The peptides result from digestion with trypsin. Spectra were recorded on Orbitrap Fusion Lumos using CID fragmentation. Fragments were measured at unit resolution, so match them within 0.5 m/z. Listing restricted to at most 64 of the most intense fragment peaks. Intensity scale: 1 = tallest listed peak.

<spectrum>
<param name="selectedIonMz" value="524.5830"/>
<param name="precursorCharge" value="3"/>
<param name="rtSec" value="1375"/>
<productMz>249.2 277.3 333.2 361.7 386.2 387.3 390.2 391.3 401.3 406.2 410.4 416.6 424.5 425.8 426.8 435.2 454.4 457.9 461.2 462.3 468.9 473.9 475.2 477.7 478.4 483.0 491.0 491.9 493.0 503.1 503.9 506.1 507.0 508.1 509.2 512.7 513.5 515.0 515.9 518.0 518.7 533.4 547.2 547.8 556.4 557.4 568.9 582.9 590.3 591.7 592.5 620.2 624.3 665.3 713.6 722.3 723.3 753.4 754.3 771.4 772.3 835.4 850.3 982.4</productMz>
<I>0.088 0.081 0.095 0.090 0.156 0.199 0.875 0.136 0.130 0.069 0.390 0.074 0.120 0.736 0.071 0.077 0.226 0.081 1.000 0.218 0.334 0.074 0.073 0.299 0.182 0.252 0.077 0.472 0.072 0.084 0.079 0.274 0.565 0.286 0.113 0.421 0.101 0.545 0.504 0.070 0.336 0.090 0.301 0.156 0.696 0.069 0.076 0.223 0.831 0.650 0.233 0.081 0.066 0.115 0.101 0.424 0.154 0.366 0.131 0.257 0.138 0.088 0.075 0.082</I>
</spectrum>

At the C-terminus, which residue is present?
It is lysine (K).

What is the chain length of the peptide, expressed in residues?
Its length is 15 residues.

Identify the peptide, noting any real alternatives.
LAHLDDGPYEAGGEK [99%]

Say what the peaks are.
461.2: y5, 390.2: y4, 590.3: y6, 425.8: y8²⁺, 556.4: b10²⁺, 591.7: b11²⁺, 491.9: b9²⁺, 722.3: b7, 410.4: b8²⁺, 753.4: y7, 518.7: precursor-H2O³⁺, 547.2: b10-H2O²⁺, 483.0: b9-H2O²⁺, 454.4: y9²⁺, 582.9: b11-H2O²⁺, 462.3: y5 M+1, 723.3: b7 M+1, 391.3: y4 M+1, 754.3: y7 M+1, 401.3: b8-H2O²⁺, 665.3: b6, 713.6: b14²⁺, 333.2: y3, 361.7: b7²⁺, 982.4: b9, 620.2: b12²⁺, 435.2: b4, 850.3: y8